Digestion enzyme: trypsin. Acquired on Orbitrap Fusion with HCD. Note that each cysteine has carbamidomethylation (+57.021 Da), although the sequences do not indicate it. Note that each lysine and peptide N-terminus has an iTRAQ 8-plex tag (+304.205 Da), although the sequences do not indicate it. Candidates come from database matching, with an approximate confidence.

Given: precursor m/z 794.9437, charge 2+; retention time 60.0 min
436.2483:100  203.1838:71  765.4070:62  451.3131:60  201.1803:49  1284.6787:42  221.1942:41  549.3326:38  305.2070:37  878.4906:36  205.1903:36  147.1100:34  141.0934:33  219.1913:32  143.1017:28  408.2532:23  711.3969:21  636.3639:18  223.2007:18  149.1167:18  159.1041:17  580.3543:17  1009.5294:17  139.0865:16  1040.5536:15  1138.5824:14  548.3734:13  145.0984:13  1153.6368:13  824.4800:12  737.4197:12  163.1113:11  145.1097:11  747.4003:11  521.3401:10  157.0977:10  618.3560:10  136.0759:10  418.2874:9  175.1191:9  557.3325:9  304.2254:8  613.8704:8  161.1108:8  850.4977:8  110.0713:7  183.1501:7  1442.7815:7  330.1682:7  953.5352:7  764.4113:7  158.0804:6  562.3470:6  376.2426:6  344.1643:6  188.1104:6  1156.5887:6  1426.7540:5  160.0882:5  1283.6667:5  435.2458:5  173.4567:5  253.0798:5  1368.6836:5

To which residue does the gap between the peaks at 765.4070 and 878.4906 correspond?
It works out to 113.0836, which fits leucine or isoleucine (L/I) (residue mass 113.0841).

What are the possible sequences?
1. MLSEIMEK [confident]

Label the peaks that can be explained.
436.2483 (b(1)); 765.4070 (b(4)); 451.3131 (y(1)); 549.3326 (b(2)); 878.4906 (b(5)); 408.2532 (a(1)); 711.3969 (y(3)); 636.3639 (b(3)); 580.3543 (y(2)); 1009.5294 (b(6)); 1040.5536 (y(6)); 1153.6368 (y(7)); 824.4800 (y(4)); 747.4003 (b(4)-H2O); 521.3401 (a(2)); 618.3560 (b(3)-H2O); 850.4977 (a(5)); 562.3470 (y(2)-H2O)

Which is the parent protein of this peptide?
Adenylate kinase isoenzyme 1 (AK1, P00571), residues 56 to 63; it is shared, with other genes numbering 4.

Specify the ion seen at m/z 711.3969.
At m/z 711.3969: y(3), corresponding to the last 3 residues (MEK), charge 1+.